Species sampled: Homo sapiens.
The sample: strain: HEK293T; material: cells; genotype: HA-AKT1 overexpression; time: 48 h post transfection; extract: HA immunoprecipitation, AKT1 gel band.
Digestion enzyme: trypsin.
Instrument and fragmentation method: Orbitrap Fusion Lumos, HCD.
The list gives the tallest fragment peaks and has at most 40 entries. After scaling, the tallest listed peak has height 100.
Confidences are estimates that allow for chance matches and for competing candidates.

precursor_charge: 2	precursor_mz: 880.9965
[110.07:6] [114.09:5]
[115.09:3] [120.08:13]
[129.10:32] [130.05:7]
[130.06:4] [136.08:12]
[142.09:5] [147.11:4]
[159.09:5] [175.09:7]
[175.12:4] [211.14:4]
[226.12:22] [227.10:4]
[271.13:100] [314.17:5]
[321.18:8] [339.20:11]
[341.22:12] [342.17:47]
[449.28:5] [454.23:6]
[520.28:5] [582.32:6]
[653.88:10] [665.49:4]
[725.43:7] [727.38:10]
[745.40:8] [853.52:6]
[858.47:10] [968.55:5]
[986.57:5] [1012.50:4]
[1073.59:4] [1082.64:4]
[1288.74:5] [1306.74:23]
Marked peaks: {"147.11": "y1", "321.18": "y3", "449.28": "y4", "725.43": "y6", "853.52": "y7", "968.55": "y8", "1306.74": "y11", "653.88": "y11++", "142.09": "b1", "271.13": "b2", "342.17": "b3", "129.10": "y1-H2O", "1288.74": "y11-H2O", "114.09": "a1", "314.17": "a3", "211.14": "internal IP", "226.12": "internal PQ", "339.20": "internal IPQ", "454.23": "internal PQID", "520.28": "internal IDKY", "582.32": "internal PQIDK", "745.40": "internal PQIDKY", "136.08": "imm Y"}
ID: (fo)-IEAIPQIDKYLKSSK, 85%; or something unlisted, 15%
Formula: C80H133N19O25 | Calculated monoisotopic mass: 1759.9720 Da | Mass error: +3.7 ppm | Intensity explained: 76% | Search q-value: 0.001 | Residues whose order the peaks leave open: P5-I7, Y10-L11